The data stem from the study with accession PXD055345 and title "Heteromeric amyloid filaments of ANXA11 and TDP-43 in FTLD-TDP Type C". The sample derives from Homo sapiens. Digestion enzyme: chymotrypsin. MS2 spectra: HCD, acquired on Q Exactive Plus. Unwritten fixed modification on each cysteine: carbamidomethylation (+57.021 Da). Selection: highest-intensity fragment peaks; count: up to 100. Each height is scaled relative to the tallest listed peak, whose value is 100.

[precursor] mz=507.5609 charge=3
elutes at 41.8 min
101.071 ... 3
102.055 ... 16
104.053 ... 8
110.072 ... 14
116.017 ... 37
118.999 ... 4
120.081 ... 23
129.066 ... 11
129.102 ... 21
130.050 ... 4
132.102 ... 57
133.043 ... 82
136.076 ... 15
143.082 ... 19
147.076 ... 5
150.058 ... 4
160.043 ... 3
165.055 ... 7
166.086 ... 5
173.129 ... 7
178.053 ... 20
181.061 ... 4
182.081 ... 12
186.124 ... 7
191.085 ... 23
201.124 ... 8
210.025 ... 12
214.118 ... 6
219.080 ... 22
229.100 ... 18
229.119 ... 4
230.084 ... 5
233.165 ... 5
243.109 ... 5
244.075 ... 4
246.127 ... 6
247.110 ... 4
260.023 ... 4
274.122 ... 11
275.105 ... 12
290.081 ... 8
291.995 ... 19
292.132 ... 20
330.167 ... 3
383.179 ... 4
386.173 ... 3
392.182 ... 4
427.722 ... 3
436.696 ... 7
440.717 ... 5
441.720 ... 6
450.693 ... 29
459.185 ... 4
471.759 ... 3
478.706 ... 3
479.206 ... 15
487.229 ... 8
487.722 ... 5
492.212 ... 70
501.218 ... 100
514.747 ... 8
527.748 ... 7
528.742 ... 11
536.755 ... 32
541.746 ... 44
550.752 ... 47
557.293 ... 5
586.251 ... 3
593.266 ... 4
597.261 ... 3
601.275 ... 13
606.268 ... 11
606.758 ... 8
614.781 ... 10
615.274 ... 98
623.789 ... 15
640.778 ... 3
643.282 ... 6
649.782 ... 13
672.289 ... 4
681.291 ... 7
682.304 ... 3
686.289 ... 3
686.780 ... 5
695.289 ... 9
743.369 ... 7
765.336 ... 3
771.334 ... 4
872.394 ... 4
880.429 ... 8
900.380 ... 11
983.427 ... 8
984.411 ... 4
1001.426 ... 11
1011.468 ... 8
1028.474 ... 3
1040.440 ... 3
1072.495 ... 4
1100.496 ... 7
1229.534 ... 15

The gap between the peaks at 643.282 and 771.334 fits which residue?
Gap: 128.052 | Match: glutamine (Q) | Residue mass: 128.059

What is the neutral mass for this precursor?
The value is 1519.661 Da, the product of (m/z − 1.00728) and 3.

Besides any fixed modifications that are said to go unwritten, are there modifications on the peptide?
No, nothing to report.

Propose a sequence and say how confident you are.
SMMHRQETVECL
P(correct): 0.99

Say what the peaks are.
- 101.071: imm. Q
- 102.055: imm. E
- 104.053: imm. M
- 110.072: imm. H
- 132.102: y1
- 133.043: imm. C(cam)
- 173.129: int TV-28
- 191.085: a2
- 201.124: int TV
- 219.080: b2
- 229.119: int VE
- 274.122: y2-18
- 290.081: int EC
- 292.132: y2
- 330.167: int ETV
- 386.173: b6^2
- 450.693: b7^2
- 492.212: b8-18^2
- 501.218: b8^2
- 541.746: b9-18^2
- 550.752: b9^2
- 606.268: b10-18^2
- 606.758: b10-17^2
- 615.274: b10^2
- 643.282: b5
- 686.289: b11-18^2
- 686.780: b11-17^2
- 695.289: b11^2
- 771.334: b6
- 900.380: b7
- 983.427: b8-18
- 1001.426: b8
- 1072.495: a9
- 1100.496: b9
- 1229.534: b10